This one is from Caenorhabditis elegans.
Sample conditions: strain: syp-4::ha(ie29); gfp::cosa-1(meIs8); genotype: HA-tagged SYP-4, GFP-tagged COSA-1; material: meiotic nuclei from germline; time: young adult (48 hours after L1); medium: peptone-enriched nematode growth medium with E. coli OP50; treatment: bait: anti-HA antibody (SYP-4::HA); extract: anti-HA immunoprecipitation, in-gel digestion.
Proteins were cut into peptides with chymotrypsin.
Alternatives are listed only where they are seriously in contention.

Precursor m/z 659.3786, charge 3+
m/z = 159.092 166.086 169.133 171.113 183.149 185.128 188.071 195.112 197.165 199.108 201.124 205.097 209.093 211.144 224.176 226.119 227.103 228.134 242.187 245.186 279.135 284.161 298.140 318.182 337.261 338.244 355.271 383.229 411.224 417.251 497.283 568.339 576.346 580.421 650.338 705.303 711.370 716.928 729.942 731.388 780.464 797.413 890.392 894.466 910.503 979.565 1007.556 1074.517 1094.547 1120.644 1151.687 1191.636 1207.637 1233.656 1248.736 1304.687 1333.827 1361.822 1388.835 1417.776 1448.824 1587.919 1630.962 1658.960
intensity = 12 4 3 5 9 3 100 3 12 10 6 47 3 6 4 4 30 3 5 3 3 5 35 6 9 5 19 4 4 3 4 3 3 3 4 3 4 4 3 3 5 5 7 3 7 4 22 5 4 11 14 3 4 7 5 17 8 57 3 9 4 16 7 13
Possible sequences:
* KLLPKAKGGEEPLPEAIW - 0.99
PTMs: none
Chemical formula: C93H150N22O25
Calculated mass: 1975.1142 Da
Explained intensity: 44%
Backbone bonds with an ion: 10 of 17
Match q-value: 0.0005
From protein: Probable citrate synthase, mitochondrial (cts-1, P34575)
Taxon: Caenorhabditis elegans
Precursor neutral mass: 1975.114 Da
Cleavage: one end was not made by the enzyme
Residues the ladder does not order: K1-L2, P4-K5, A6-E11
Peak identities:
159.09  W immonium
169.13  b3-18^2+
205.10  y1
224.18  b2-18
242.19  b2
298.14  PEA internal
318.18  y2
337.26  b3-18
338.24  b3-17
355.27  b3
411.22  LPEA internal
576.35  b11^2+
580.42  b5
729.94  b14^2+
1151.69  b11
1248.74  b12
1333.83  a13
1361.82  b13
1587.92  b15
1630.96  a16
1658.96  b16